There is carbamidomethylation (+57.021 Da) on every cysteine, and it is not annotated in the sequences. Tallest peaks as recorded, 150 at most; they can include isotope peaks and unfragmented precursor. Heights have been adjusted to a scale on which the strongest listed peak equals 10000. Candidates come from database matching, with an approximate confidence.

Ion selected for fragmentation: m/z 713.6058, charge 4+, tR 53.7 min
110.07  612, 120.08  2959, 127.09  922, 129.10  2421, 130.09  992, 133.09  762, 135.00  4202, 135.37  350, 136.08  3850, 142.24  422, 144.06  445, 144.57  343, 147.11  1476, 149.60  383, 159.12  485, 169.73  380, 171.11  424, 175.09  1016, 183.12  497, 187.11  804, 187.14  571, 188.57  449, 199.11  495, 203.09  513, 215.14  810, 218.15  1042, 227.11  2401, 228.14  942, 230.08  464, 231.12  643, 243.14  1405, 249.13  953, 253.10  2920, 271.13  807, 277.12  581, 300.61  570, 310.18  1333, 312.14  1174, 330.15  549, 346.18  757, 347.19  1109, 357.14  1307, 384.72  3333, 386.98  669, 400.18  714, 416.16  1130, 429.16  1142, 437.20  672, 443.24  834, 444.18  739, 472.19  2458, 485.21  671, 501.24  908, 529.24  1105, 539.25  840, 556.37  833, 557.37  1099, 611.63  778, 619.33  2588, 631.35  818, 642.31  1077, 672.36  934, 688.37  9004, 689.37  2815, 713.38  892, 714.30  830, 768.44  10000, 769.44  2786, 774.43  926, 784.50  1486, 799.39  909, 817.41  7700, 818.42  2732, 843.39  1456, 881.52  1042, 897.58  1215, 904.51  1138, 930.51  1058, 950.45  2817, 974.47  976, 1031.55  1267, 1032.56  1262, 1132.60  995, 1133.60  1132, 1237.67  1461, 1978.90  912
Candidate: EFPEMNLESVTPMTLTTLEGGNLEAK [0.90]
Formula: C123H199N29O44S2; Precursor error: +9.6 ppm; Share of listed intensity explained: 37%; Backbone bonds with an ion: 10 of 25; Source protein: Lipocalin-1 (LCN1, P31025); Protein positions: 45-70; Protein's organism: Homo sapiens; Observed mass: 2850.394 Da; Residues the ladder does not order: E1-F2, P3-L15, G21-L23
Annotated peaks:
- y1, 147.11
- y2, 218.15
- y3, 347.19
- y6, 631.35
- y7, 688.37
- y8, 817.41
- y9, 930.51
- y10, 1031.55
- y11, 1132.60
- b2, 277.12
- y1-H2O, 129.10
- y1-NH3, 130.09
- y8-H2O, 799.39
- b4-H2O, 485.21
- b7-H2O, 843.39
- a2, 249.13
- a3, 346.18
- int(TPM-H2O), 312.14
- int(TPM), 330.15
- int(PMTL), 443.24
- int(PEMN), 472.19
- Imm-F, 120.08
- y7 iso1, 689.37
- y10 iso1, 1032.56
- y11 iso1, 1133.60

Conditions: The sample was prepared from Homo sapiens. Protein cleavage by trypsin. These are HCD spectra.